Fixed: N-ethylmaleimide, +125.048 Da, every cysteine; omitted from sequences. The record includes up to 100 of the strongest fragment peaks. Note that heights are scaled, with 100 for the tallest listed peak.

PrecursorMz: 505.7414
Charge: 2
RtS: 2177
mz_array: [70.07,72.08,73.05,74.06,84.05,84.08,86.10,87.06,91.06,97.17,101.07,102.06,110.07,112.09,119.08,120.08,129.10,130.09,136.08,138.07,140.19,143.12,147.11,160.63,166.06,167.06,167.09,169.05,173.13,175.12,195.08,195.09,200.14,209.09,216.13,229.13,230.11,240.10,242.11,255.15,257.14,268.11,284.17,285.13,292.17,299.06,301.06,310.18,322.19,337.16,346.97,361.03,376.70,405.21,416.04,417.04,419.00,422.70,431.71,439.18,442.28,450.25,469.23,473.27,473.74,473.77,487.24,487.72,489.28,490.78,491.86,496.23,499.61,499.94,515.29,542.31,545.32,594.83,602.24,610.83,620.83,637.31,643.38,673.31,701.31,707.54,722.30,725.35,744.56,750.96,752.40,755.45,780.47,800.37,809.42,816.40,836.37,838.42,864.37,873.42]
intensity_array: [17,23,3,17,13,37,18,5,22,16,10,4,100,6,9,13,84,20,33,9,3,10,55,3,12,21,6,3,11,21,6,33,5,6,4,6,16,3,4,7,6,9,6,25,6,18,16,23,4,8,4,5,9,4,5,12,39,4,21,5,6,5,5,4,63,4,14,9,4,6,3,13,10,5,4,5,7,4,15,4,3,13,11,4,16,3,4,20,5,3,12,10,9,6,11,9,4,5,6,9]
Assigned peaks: y1 +K = 147.11; y2 +Y = 310.18; y6 = 816.40; y7 +G = 873.42; b2 +HG = 195.09; b4 +PM(ox) = 439.18; b5 +Y = 602.24; b6 +V = 701.31; b7 +Y = 864.37; y1-H2O = 129.10; y1-NH3 = 130.09; y2-H2O = 292.17; y6-CH4SO = 752.40; y7-CH4SO = 809.42; b6-CH4SO = 637.31; b7-CH4SO = 800.37; a2 = 167.09; a6 = 673.31; a7 = 836.37; parent-CH4SO++ = 473.74; Imm-P = 70.07; Imm-V = 72.08; Imm-K-NH3 = 84.08; Imm-H = 110.07; Imm-Y = 136.08
Possible sequences:
- HGPM(ox)YVYK (secure, 99%)
Modified residues: oxidation on M4
Elemental formula: C47H67N11O12S
Theoretical neutral mass: 1009.4691 Da
Share of listed intensity explained: 48%
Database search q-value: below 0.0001
Species: Drosophila melanogaster
Precursor neutral mass: 1009.468 Da
Order not shown by the fragments: P3-M4

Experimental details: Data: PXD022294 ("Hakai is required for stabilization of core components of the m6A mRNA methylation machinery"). Organism(s): Drosophila melanogaster. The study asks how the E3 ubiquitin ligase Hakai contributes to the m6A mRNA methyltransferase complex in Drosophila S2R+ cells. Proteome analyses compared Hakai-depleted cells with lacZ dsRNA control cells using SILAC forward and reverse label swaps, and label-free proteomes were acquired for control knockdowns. The sample: strain: S2R+; material: cells; genotype: control knockdown (lacZ dsRNA). The peptides result from digestion with trypsin. Recorded with HCD fragmentation (instrument: Q Exactive Plus).